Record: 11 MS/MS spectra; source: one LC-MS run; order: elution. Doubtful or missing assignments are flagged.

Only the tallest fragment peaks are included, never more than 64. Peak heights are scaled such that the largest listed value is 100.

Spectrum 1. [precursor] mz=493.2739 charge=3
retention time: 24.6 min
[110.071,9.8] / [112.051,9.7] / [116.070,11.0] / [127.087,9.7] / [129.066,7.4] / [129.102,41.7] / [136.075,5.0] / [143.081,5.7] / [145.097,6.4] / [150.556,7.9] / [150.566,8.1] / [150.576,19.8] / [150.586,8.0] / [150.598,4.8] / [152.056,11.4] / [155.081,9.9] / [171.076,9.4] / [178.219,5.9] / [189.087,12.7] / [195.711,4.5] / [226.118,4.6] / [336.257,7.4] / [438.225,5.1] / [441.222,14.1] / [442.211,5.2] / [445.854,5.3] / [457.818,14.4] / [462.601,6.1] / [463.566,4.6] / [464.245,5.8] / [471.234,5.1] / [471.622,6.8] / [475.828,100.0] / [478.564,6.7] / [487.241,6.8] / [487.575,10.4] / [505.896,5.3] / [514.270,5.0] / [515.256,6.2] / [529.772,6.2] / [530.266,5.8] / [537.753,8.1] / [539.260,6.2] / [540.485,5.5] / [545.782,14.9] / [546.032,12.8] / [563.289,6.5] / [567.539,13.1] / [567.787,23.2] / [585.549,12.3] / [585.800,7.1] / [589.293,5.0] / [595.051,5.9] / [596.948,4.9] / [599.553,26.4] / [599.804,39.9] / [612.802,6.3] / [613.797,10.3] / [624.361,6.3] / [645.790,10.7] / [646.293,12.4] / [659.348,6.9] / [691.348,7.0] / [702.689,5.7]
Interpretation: not identified

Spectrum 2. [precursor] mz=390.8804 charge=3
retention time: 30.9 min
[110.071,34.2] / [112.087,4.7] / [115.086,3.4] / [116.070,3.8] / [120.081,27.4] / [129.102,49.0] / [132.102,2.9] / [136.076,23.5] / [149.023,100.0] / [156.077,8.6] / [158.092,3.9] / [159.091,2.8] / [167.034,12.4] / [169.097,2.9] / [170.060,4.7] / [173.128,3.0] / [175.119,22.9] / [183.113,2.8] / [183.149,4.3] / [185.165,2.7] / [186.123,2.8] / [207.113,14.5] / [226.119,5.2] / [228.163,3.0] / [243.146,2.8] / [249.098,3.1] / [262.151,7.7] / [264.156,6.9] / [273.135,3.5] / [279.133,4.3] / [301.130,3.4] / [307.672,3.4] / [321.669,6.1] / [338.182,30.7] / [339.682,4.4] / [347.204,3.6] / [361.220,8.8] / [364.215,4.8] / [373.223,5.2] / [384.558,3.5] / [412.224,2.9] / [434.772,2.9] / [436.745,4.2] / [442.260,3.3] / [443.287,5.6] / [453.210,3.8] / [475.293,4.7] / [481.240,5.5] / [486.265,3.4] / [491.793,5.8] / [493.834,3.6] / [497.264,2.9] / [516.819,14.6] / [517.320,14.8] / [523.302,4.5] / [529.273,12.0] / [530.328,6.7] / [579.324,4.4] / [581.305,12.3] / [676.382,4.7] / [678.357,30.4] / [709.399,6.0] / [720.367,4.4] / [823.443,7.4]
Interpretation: ISFNKKDYR
Conf.: near certain, 99%
Error: +0.1 ppm
Fragment matches: y1 +R 175.12; y2 +Y 338.18; y3 +D 453.21; y4 +K 581.31; y5 +K 709.40; y6 +N 823.44; y6^2+ 412.22; y8^2+ +SF 529.27; y1-NH3 158.09; b2-H2O 183.11; a2 173.13; int. NKKD 486.27; imm. R-NH3 112.09; imm. F 120.08; imm. Y 136.08

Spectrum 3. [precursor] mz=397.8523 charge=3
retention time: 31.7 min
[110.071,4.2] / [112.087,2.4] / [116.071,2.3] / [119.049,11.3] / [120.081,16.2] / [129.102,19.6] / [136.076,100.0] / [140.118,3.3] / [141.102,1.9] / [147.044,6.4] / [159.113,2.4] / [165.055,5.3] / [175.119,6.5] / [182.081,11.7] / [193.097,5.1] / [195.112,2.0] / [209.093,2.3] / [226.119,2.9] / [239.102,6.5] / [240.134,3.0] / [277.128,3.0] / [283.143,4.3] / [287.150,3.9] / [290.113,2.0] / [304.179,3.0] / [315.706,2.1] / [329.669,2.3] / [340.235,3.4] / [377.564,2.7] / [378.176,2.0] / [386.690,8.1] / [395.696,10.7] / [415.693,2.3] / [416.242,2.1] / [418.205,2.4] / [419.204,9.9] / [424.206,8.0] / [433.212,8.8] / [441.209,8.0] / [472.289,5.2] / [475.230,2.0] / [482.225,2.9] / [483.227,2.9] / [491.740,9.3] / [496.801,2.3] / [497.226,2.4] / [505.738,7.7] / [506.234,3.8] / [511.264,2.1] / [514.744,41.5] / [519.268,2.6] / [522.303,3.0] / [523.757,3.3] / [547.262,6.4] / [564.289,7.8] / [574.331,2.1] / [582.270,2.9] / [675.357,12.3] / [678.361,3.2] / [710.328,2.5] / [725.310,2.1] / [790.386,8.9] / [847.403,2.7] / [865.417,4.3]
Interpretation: YFRDQKDGY
Conf.: near certain, 99%
Error: -0.5 ppm
Fragment matches: y1 +Y 182.08; y2 +G 239.10; y4 +KD 482.23; y6 +DQ 725.31; y7^2+ +R 441.21; y8^2+ +F 514.74; b4 582.27; b5 +Q 710.33; b8^2+ +KDG 505.74; y8-NH3^2+ 506.23; b8-NH3^2+ 497.23; a2 283.14; int. FR 304.18; int. FRD 419.20; int. FRDQ 547.26; imm. R-NH3 112.09; imm. F 120.08; imm. Y 136.08

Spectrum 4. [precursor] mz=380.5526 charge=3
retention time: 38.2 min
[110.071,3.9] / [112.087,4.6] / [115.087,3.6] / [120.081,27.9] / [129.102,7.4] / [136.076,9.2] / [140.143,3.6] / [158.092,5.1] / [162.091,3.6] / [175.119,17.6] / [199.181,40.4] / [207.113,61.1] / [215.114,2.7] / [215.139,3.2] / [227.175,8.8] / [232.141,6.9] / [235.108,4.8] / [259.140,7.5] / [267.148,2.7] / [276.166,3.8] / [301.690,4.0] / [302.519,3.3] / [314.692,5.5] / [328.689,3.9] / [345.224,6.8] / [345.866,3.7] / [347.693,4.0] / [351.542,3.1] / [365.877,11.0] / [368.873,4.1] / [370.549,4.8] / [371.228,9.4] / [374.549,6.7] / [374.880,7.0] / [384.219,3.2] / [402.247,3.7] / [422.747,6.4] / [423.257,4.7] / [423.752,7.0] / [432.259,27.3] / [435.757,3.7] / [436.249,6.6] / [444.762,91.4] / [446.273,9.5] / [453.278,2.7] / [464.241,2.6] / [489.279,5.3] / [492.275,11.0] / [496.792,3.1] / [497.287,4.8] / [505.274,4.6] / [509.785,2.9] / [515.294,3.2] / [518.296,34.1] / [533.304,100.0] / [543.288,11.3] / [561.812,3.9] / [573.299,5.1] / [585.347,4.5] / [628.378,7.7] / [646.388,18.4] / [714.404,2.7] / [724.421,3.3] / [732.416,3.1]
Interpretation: SFFRRTLGR
Conf.: near certain, 98%
Error: +0.0 ppm
Fragment matches: y1 +R 175.12; y2 +G 232.14; y3 +L 345.22; y4 +T 446.27; y5^2+ +R 301.69; y7^2+ +FR 453.28; y7^3+ 302.52; y8^3+ +F 351.54; b2 +SF 235.11; b5^2+ +FRR 347.69; y1-NH3 158.09; y2-NH3 215.11; y5-NH3 585.35; y6-NH3^2+ 371.23; y7-NH3^2+ 444.76; y8-NH3^2+ 518.30; a2 207.11; parent-H2O^3+ 374.55; parent-NH3^3+ 374.88; int. TL 215.14; imm. R-NH3 112.09; imm. F 120.08

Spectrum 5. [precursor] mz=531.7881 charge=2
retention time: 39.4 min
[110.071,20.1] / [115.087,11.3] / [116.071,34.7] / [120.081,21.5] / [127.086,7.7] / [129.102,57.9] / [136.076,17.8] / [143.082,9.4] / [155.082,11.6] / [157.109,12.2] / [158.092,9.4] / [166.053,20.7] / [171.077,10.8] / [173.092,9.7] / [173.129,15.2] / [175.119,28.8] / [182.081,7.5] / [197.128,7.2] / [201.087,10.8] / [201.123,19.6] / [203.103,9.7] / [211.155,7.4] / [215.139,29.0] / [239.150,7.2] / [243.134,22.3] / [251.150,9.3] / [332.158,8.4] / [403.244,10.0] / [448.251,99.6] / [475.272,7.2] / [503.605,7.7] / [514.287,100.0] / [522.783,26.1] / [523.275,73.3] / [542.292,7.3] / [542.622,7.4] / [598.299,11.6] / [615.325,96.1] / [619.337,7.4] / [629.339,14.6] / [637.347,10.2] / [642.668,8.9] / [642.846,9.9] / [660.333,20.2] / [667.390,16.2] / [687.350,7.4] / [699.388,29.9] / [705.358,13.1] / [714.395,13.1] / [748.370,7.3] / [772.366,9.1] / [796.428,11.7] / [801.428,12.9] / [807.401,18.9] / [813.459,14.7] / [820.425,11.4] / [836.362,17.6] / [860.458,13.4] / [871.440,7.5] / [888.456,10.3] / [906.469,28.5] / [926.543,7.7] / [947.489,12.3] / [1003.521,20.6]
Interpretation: RVDFPSSVR
Conf.: likely, 75%
Lower-ranked matches: RVFLEQDR - long shot, 10%
Different peptides fit this precursor.
Fragment matches, taking the likeliest candidate: y1 +R 175.12; y4 +SSV 448.25; y7 +DFP 807.40; y8 +V 906.47; b5 615.33; b8 +SSV 888.46; y1-H2O 157.11; y1-NH3 158.09; b2-NH3 239.15; b5-NH3 598.30; b7-NH3 772.37; a8 860.46; parent-H2O^2+ 522.78; parent-NH3^2+ 523.28; int. FPS 332.16; imm. F 120.08

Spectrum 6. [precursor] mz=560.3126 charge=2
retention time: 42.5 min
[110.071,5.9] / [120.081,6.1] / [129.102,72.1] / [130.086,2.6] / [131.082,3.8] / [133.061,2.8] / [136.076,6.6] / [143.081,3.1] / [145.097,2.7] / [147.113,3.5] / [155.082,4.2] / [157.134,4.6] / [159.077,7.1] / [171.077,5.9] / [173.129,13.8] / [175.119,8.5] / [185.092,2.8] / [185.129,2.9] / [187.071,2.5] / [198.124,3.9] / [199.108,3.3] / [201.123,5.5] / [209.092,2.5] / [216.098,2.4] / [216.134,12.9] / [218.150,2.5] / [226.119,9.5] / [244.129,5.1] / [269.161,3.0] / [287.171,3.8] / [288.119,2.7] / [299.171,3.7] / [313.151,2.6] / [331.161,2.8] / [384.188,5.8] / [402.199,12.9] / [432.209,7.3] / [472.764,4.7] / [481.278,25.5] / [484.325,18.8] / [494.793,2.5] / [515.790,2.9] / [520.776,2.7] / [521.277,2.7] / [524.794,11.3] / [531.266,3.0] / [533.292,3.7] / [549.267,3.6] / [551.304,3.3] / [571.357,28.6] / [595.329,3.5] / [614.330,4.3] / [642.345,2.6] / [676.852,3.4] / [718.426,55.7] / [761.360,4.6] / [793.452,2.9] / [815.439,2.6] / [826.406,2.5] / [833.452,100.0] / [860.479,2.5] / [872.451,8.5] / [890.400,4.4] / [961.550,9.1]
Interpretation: ASKDFSPVLR
Conf.: near certain, 99%
Error: +2.0 ppm
Fragment matches: y1 +R 175.12; y4 +PVL 484.33; y5 +S 571.36; y6 +F 718.43; y7 +D 833.45; y8 +K 961.55; y8^2+ 481.28; y9^2+ +S 524.79; b2 +AS 159.08; b3 +K 287.17; b4 +D 402.20; b5 +F 549.27; y7-H2O 815.44; y8-NH3^2+ 472.76; y9-H2O^2+ 515.79; b3-H2O 269.16; b4-H2O 384.19; a2 131.08; parent-H2O^2+ 551.30; int. SP 185.09; int. SK-H2O 198.12; int. SK 216.13; int. KD 244.13; int. SKD-H2O 313.15; int. SKD 331.16; imm. F 120.08

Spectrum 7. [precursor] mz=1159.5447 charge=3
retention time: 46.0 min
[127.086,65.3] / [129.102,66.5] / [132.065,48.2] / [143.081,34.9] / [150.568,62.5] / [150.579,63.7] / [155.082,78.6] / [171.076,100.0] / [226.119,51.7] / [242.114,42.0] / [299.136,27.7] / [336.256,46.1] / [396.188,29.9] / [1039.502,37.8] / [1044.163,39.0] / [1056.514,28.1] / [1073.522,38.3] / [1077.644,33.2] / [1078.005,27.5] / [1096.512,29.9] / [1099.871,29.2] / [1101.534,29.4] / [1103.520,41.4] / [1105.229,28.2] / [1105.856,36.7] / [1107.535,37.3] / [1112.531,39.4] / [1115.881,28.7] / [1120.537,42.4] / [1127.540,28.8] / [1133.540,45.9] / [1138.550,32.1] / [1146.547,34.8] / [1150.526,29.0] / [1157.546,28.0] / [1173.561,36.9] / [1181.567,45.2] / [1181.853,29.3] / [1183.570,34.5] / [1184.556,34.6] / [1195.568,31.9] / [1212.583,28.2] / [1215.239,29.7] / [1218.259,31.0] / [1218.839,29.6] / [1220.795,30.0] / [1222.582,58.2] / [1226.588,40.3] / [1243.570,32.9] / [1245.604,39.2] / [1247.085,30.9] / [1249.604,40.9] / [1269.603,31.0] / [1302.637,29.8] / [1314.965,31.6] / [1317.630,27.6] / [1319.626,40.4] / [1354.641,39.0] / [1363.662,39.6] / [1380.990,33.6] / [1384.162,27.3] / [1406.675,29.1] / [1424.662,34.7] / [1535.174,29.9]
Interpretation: no peptide assigned

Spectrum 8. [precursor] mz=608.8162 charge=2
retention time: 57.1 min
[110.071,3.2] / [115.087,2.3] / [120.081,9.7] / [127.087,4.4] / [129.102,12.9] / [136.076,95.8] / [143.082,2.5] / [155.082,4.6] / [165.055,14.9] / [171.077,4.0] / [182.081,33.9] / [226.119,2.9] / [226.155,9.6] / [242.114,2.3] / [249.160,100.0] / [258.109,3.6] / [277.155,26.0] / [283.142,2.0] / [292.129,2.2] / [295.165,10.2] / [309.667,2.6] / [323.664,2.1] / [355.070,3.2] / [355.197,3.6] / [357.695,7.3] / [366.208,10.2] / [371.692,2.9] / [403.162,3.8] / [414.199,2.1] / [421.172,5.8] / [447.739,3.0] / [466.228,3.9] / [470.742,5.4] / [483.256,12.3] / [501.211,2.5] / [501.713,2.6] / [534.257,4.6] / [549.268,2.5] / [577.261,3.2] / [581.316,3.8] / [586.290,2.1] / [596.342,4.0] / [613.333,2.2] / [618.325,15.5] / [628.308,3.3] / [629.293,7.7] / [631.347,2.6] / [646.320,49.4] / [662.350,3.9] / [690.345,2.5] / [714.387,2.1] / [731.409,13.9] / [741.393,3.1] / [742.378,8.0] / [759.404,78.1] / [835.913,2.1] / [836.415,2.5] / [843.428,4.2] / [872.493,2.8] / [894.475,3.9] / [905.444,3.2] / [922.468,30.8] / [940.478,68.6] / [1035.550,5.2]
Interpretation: YLPKEQYLY
Conf.: very likely, 90%
Error: +0.2 ppm
Fragment matches: y1 +Y 182.08; y2 +L 295.17; y4 +QY 586.29; y6 +KE 843.43; y7 +P 940.48; y7^2+ 470.74; b2 +YL 277.16; b5 +PKE 631.35; b6 +Q 759.40; b7 +Y 922.47; b8 +L 1035.55; b5-H2O 613.33; b6-H2O 741.39; b6-NH3 742.38; b6-NH3^2+ 371.69; b7-NH3 905.44; a2 249.16; a6 731.41; a7 894.48; int. PK 226.16; int. EQ 258.11; int. QY 292.13; int. PKE 355.20; int. EQY-H2O 403.16; int. EQY 421.17; int. PKEQ 483.26; int. EQYL 534.26; int. KEQY 549.27; int. PKEQY 646.32; imm. Y 136.08

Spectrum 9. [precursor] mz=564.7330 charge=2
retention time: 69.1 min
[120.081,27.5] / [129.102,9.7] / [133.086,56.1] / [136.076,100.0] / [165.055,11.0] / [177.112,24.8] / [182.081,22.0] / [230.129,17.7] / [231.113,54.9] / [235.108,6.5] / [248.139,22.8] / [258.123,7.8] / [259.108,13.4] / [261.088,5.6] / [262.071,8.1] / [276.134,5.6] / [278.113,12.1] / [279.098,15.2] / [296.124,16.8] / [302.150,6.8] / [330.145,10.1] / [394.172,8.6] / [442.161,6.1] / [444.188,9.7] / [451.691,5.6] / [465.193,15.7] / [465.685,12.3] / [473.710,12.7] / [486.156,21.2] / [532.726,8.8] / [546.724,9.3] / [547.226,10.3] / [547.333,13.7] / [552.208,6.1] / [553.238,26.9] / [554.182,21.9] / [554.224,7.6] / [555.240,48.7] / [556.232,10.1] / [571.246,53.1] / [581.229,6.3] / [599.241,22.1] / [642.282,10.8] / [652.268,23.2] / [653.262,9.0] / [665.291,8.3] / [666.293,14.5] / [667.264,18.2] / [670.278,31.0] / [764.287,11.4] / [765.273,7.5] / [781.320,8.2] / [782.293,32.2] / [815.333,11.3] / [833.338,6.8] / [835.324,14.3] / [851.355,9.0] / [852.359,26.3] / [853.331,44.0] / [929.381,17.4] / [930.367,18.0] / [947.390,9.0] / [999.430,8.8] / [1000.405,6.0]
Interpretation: NQPSENYNY
Conf.: very likely, 85%
Error: -0.5 ppm
Fragment matches: y1 +Y 182.08; y2 +N 296.12; b5 556.23; b6 +N 670.28; b7 +Y 833.34; b8 +N 947.39; y2-H2O 278.11; y2-NH3 279.10; y3-NH3 442.16; b6-H2O 652.27; b6-NH3 653.26; b7-H2O 815.33; b8-H2O 929.38; b8-NH3 930.37; a6 642.28; imm. Y 136.08

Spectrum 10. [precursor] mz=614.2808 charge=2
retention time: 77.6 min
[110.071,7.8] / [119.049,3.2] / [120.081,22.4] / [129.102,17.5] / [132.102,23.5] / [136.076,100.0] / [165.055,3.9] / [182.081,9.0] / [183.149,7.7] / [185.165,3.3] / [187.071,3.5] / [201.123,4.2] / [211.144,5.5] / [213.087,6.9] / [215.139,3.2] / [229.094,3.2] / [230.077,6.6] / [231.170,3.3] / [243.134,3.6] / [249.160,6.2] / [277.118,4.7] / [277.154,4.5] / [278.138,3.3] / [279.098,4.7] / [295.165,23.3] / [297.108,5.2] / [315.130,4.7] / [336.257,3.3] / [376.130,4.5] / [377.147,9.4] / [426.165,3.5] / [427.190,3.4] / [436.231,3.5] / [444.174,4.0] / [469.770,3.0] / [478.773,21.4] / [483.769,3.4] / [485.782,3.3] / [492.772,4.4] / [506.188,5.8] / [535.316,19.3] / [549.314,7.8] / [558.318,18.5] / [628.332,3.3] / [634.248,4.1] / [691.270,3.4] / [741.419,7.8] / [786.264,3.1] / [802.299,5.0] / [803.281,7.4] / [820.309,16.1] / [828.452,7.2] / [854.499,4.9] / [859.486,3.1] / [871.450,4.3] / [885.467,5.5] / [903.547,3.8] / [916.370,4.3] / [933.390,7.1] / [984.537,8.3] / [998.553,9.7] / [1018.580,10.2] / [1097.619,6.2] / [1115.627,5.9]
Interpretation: NDFEQGELYL
Conf.: near certain, 99%
Error: +1.2 ppm
Fragment matches: y1 +L 132.10; y2 +Y 295.17; b2 +ND 230.08; b3 +F 377.15; b4 +E 506.19; b5 +Q 634.25; b6 +G 691.27; b7 +E 820.31; b8 +L 933.39; y2-H2O 277.15; b7-H2O 802.30; b7-NH3 803.28; b8-NH3 916.37; int. GE 187.07; int. EL-CO 215.14; int. EL 243.13; int. FE 277.12; int. EQG 315.13; int. EQGE 444.17; imm. F 120.08; imm. Y 136.08

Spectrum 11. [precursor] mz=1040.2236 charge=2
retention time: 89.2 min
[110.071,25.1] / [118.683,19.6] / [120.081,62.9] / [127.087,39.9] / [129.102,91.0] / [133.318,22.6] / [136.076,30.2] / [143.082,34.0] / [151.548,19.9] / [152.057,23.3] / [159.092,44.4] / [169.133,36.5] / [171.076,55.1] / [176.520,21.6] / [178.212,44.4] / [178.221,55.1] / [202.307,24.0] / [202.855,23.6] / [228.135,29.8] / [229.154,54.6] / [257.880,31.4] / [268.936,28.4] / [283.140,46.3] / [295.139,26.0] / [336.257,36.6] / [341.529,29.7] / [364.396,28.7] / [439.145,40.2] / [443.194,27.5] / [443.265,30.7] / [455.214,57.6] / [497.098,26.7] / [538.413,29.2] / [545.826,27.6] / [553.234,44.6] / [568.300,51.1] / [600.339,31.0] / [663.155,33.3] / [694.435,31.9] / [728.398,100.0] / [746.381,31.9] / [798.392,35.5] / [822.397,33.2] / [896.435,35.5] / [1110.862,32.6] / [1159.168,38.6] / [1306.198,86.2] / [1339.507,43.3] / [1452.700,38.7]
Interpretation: no reliable match

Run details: Organism of origin: Homo sapiens. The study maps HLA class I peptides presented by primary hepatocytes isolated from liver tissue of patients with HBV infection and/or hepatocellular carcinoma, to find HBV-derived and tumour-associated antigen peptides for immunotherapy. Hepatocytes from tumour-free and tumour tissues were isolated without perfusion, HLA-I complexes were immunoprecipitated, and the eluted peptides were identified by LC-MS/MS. Conditions of this sample: extract: HLA-I bound peptides (immunoprecipitation). Digestion protocol: none (no protease). Data were collected with HCD fragmentation on Orbitrap Fusion Lumos.